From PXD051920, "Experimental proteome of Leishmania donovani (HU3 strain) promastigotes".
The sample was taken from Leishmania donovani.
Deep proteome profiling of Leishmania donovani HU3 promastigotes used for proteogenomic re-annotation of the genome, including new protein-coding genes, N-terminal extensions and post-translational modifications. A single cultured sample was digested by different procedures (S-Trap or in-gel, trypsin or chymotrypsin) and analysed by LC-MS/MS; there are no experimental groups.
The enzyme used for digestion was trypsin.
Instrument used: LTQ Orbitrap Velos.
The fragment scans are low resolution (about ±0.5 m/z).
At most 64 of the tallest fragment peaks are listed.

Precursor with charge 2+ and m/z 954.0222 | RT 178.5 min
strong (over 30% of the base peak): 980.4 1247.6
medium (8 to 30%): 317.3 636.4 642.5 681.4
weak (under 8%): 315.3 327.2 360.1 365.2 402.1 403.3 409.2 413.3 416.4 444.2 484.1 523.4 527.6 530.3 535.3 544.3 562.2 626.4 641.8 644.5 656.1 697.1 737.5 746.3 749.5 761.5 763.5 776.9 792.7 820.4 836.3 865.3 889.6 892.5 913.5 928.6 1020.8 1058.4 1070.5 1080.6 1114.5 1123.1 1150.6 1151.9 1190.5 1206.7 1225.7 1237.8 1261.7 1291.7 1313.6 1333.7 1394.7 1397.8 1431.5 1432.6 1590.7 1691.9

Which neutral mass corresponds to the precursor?
The neutral mass is 1906.030 Da, from (m/z − 1.00728) × 2.

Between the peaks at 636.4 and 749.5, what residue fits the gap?
The peaks are 113.1 apart, matching leucine or isoleucine (L/I) with residue mass 113.1.

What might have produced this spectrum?
VVNLSFPAVC[Carbamidomethyl]ALLYNAR [0.99]

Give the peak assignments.
1247.6 y11
980.4 y8
642.5 b6-H2O
636.4 y5
820.4 y7
1394.7 y12
523.4 y4
1150.6 y10
409.2 b4-NH3
1691.9 y15-NH3
1070.5 b10-NH3
749.5 y6

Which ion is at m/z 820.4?
mz=820.4; ion=y7; description=the last 7 residues (ALLYNAR), charge 1+

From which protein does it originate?
Hypothetical_protein_conserved (CGC20_1130, A0A3S7WPX1), residues 40 to 56.

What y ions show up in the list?
y4, y5, y6, y7, y8, y10, y11 and y12.